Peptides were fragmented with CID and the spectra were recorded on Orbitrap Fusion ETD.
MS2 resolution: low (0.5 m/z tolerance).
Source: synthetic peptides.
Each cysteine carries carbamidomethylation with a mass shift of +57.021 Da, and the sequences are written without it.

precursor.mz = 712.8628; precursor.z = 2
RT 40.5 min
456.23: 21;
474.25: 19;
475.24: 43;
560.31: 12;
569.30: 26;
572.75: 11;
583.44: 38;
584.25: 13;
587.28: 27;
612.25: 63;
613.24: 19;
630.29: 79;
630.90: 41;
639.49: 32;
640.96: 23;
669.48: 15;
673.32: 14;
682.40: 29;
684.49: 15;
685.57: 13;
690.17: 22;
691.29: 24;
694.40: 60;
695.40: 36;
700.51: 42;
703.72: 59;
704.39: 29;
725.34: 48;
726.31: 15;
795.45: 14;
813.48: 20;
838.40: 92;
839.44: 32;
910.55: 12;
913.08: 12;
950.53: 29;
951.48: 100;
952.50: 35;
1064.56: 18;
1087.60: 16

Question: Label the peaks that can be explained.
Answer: 475.24 (y4); 612.25 (y5); 725.34 (y6); 838.40 (y7); 951.48 (y8); 1064.56 (y9); 583.44 (y10(2+)); 640.96 (y11(2+)); 669.48 (y12(2+)); 474.25 (b5); 587.28 (b6); 700.51 (b7); 813.48 (b8); 950.53 (b9); 1087.60 (b10); 630.29 (b12(2+)); 456.23 (b5-H2O); 569.30 (b6-H2O); 682.40 (b7-H2O); 795.45 (b8-H2O); 703.72 (precursor-H2O(2+)); 613.24 (y5 M+1); 726.31 (y6 M+1); 839.44 (y7 M+1); 952.50 (y8 M+1)

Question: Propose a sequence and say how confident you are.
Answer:
1. SGDTLLLLHHGDF (confidence 99%)

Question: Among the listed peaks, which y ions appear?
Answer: y4, y5, y6, y7, y8, y9, y10, y11 and y12.

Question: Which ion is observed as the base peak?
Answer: m/z 951.48 is identified as y8, representing the last 8 residues (LLLHHGDF), charge 1+.